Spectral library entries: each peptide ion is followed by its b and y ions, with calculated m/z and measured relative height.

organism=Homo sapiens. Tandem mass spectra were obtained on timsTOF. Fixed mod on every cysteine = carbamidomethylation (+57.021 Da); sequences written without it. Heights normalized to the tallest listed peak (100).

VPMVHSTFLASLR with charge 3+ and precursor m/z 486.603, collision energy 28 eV
446.272 32 y(4)
516.285 100 y(9)++
559.356 32 y(5)
564.296 39 b(5)
679.866 76 y(12)++
706.425 99 y(6)
807.472 59 y(7)
894.504 24 y(8)

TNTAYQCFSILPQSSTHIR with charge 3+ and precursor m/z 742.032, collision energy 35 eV
317.146 47 b(3)
350.690 76 y(6)++
425.262 100 y(3)
463.246 66 y(8)++
519.788 53 y(9)++
576.330 72 y(10)++
613.342 31 y(5)
679.305 27 b(6)
693.380 27 y(12)++
700.374 47 y(6)
828.432 38 y(7)
837.425 43 y(14)++
918.957 57 y(15)++
925.485 39 y(8)
954.475 56 y(16)++
1004.999 62 y(17)++
1038.569 53 y(9)
1073.436 37 b(9)
1186.520 28 b(10)
1238.685 55 y(11)

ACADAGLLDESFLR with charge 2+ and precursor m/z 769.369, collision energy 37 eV
232.075 26 b(2)
288.203 24 y(2)
303.112 23 b(3)
418.139 22 b(4)
489.176 41 b(5)
546.198 26 b(6)
651.346 28 y(5)
659.282 25 b(7)
766.373 100 y(6)
772.366 11 b(8)
879.457 18 y(7)
992.541 11 y(8)
1049.563 28 y(9)
1120.600 22 y(10)
1235.627 28 y(11)
1306.664 15 y(12)

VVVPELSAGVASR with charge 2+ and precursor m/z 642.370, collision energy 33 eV
298.213 11 b(3)
333.188 18 y(3)
432.257 15 y(4)
489.278 16 y(5)
524.308 18 b(5)
560.315 16 y(6)
637.392 24 b(6)
647.347 42 y(7)
760.431 14 y(8)
795.461 6 b(8)
852.483 10 b(9)
889.474 21 y(9)
986.527 100 y(10)
1022.588 9 b(11)
1085.595 23 y(11)
1184.663 6 y(12)

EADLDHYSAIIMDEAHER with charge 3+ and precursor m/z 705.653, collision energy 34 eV
304.162 44 y(2)
441.220 40 y(3)
444.187 77 y(7)++
466.193 27 b(8)++
500.729 100 y(8)++
501.712 70 b(9)++
512.258 30 y(4)
558.254 32 b(10)++
592.790 51 y(10)++
641.300 33 y(5)
681.284 40 b(6)
717.838 76 y(12)++
737.830 36 b(13)++
756.327 71 y(6)
843.881 35 y(14)++
844.347 42 b(7)
887.368 33 y(7)
900.423 41 y(15)++
931.379 44 b(8)
957.936 68 y(16)++
970.920 45 b(17)++
1000.452 28 y(8)
1002.416 25 b(9)
1113.536 21 y(9)
1115.500 87 b(10)
1228.584 22 b(11)
1359.625 28 b(12)

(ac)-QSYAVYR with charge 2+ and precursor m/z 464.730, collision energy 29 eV
338.182 16 y(2)
421.172 40 b(3)
437.251 72 y(3)
492.209 9 b(4)
508.288 100 y(4)
591.277 19 b(5)
754.341 13 b(6)